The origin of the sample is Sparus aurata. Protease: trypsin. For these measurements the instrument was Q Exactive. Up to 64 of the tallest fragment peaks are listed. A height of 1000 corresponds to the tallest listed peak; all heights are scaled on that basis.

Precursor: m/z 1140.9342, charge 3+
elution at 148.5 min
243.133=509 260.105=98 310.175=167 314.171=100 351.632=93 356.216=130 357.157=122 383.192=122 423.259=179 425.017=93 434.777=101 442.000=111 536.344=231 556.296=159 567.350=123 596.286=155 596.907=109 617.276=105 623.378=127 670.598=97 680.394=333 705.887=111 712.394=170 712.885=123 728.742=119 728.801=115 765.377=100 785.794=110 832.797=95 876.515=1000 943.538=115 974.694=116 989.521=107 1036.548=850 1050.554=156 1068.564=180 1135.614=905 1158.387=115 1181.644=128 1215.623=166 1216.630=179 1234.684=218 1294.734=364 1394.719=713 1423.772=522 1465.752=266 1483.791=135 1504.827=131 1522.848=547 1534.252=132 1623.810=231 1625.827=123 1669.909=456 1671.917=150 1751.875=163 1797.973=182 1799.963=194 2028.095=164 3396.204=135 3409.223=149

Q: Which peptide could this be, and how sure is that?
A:
#1 ELLEALDAGRILEVFGAGTAC[+57.0215]VVC[+57.0215]PVGSLLYK: 99%

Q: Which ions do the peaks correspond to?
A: b2 (243.133); internal C[+57.0215]V (260.105); y2 (310.175); internal LEA (314.171); b3 (356.216); internal VC[+57.0215]P (357.157); y3 (423.259); y4 (536.344); b5 (556.296); internal PVGSLL (567.350); y5 (623.378); y6 (680.394); b13^2+ (712.394); y8 (876.515); y9 (1036.548); b10-18 (1050.554); b10 (1068.564); y10 (1135.614); b11 (1181.644); y11 (1234.684); b12 (1294.734); y12 (1394.719); b13 (1423.772); y13 (1465.752); b14-18 (1504.827); b14 (1522.848); y15 (1623.810); b15 (1669.909); y17 (1751.875); b17 (1797.973)

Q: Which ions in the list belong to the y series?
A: y2, y3, y4, y5, y6, y8, y9, y10, y11, y12, y13, y15 and y17.